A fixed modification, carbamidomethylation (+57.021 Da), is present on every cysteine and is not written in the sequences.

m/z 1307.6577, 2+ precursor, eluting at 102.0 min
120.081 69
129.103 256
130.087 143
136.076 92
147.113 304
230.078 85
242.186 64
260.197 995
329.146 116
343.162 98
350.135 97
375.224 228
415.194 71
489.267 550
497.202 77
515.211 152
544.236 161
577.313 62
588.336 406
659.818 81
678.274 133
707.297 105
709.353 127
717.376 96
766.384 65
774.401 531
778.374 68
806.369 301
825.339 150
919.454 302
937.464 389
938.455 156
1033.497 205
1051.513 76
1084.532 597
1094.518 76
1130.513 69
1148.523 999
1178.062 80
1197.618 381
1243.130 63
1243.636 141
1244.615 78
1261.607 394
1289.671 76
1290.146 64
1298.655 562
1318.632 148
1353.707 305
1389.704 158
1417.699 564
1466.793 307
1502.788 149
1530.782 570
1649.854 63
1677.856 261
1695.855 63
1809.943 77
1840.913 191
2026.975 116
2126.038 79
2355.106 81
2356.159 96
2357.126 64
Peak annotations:
147.113 y1 +K
260.197 y2 +I
375.224 y3 +D
489.267 y4 +N
588.336 y5 +V
717.376 y6 +E
774.401 y7 +G
937.464 y8 +Y
1084.532 y9 +F
1197.618 y10 +I
1353.707 y12 +GV
1466.793 y13 +I
1695.855 y15 +ND
1243.130 y21²⁺
415.194 b3 +ERE
544.236 b4 +E
707.297 b5 +Y
806.369 b6 +V
919.454 b7 +L
1033.497 b8 +N
1148.523 b9 +D
1261.607 b10 +I
1318.632 b11 +G
659.818 b11²⁺
1417.699 b12 +V
709.353 b12²⁺
1530.782 b13 +I
1677.856 b14 +F
1840.913 b15 +Y
2026.975 b17 +GE
2126.038 b18 +V
2355.106 b20 +ND
1178.062 b20²⁺
129.103 y1-H2O
130.087 y1-NH3
242.186 y2-H2O
1130.513 b9-H2O
778.374 a6
1389.704 a12
1502.788 a13
1649.854 a14
1298.655 p-H2O²⁺
230.078 int(ND)
329.146 int(VND)
343.162 int(LND)
350.135 int(YGE)
497.202 int(FYGE)
120.081 F immonium
136.076 Y immonium
1243.636 y21²⁺ isotope
Peptide call: EREEYVLNDIGVIFYGEVNDIK
Conf.: 0.99
Modifications: none | Calculated monoisotopic mass: 2613.2962 Da | Error: +1.8 ppm | Explained intensity: 90% | Bonds covered: 20 of 21 | Species: Homo sapiens | Neutral mass: 2613.301 Da

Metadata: This one is from Homo sapiens. Recorded for this sample: material: kidney tissue; method: LC-MS/MS, Q Exactive HF. Digest: trypsin. These are HCD spectra.